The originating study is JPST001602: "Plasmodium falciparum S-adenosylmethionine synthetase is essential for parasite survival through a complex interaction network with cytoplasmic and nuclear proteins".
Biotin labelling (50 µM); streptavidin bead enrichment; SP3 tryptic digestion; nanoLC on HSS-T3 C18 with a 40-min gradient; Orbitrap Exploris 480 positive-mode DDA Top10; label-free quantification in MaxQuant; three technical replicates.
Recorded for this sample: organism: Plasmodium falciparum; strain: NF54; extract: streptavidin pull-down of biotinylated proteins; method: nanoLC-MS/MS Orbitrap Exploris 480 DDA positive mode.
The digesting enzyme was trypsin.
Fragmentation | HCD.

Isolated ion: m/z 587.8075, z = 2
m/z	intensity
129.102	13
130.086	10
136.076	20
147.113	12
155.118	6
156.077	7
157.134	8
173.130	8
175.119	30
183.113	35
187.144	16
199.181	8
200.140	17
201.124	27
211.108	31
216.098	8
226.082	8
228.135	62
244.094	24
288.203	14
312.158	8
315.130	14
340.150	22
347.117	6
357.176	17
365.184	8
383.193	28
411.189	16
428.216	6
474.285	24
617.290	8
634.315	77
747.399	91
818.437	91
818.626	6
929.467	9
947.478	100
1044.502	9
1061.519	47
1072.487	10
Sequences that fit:
- LNEALC(cam)WLR (confidence 0.99)
Mods: carbamidomethylation on C6; Elemental formula: C52H83N15O14S; Monoisotopic mass: 1173.5965 Da; Error: +3.4 ppm; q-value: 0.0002; Observed mass: 1173.600 Da; Stretches of unproven order: none
Fragment annotation: y1 = 175.119 | a2 = 200.140 | b2-NH3 = 211.108 | int(NE-CO) = 216.098 | int(NE-H2O) = 226.082 | b2 = 228.135 | int(NE) = 244.094 | y2 = 288.203 | int(NEA) = 315.130 | b3-NH3 = 340.150 | int(C(cam)W) = 347.117 | b3 = 357.176 | b4-NH3 = 411.189 | b4 = 428.216 | y3 = 474.285 | y4-NH3 = 617.290 | y4 = 634.315 | y5 = 747.399 | y6 = 818.437 | y7-H2O = 929.467 | y7 = 947.478 | y8-NH3 = 1044.502 | y8 = 1061.519